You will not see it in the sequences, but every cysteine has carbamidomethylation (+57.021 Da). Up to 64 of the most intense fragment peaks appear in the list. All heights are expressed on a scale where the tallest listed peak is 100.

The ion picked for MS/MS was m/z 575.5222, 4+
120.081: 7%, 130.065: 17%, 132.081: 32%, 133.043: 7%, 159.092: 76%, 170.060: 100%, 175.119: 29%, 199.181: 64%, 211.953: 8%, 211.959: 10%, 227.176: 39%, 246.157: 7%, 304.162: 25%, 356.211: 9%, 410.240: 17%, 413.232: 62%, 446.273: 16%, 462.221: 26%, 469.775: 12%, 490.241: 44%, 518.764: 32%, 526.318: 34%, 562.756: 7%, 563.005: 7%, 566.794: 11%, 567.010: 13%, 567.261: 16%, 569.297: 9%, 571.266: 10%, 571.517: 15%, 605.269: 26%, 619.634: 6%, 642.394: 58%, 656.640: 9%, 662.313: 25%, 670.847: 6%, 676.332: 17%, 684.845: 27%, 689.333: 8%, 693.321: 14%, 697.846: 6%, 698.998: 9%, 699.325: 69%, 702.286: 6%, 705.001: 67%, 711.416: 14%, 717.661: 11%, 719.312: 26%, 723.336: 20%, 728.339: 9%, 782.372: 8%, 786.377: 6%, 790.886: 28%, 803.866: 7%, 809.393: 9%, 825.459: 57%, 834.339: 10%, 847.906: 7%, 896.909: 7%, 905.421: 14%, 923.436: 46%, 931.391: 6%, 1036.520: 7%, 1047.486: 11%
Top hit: WQEREPTRVWPDNDWER [0.99]
Mass error: +1.3 ppm; Explained intensity: 35%; Backbone bonds with an ion: 10 of 16; Neutral mass: 2298.060 Da
Identified fragments: {"immonium W": 159.092, "y_1": 175.119, "y_2": 304.162, "y_3": 490.241, "y_13(3+)": 567.261, "p-NH3(4+)": 571.266, "p-NH3(4+) isotope": 571.517, "y_4": 605.269, "y_15(3+)": 662.313, "b_10-NH3(2+)": 676.332, "b_10(2+)": 684.845, "y_5-NH3": 702.286, "y_16(3+)": 705.001, "y_5": 719.312, "y_11-H2O(2+)": 728.339, "b_12-NH3(2+)": 782.372, "b_12(2+)": 790.886, "y_6": 834.339, "b_13(2+)": 847.906, "b_14-NH3(2+)": 896.909, "b_14(2+)": 905.421, "y_7": 931.391}

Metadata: The sample originates from Homo sapiens. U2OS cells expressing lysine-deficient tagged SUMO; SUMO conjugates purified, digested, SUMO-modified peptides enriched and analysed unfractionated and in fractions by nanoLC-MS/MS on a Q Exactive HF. Experimental condition: strain: U2OS; material: cells; method: Q Exactive HF; fraction: F3. Proteolysis: trypsin. Dissociation method: HCD.